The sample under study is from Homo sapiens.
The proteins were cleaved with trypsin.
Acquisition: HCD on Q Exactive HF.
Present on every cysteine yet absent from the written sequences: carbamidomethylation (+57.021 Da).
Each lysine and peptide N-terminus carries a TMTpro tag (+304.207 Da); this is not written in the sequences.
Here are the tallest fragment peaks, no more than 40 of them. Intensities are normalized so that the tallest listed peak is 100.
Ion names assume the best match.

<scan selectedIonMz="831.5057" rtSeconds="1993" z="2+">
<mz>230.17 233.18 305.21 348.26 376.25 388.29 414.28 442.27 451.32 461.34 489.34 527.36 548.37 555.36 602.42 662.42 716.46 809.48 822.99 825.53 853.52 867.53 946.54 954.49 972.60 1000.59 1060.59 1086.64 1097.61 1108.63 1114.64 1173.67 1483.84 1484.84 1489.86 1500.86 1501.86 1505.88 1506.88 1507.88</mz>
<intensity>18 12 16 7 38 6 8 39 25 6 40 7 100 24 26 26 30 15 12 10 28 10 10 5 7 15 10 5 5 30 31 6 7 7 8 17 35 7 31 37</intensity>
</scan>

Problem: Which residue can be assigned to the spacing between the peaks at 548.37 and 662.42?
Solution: It works out to 114.05, which fits asparagine (N) (residue mass 114.04).

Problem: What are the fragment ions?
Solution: y1 +K at 451.32, y2 +P at 548.37, y3 +N at 662.42, y4 +F at 809.48, y5 +H at 946.54, y6 +N at 1060.59, y7 +I at 1173.67, b1 +A at 376.25, b2 +I at 489.34, b3 +I at 602.42, b4 +N at 716.46, b5 +H at 853.52, b6 +F at 1000.59, b7 +N at 1114.64, b7-NH3 at 1097.61, a1 at 348.26, a2 at 461.34, a5 at 825.53, a6 at 972.60, a7 at 1086.64, prec-NH3++ at 822.99, tag ion at 305.21

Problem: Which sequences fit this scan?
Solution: AIINHFNPK [very high, 99%]

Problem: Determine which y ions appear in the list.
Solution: y1, y2, y3, y4, y5, y6 and y7.

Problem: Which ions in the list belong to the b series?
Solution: b1, b2, b3, b4, b5, b6 and b7.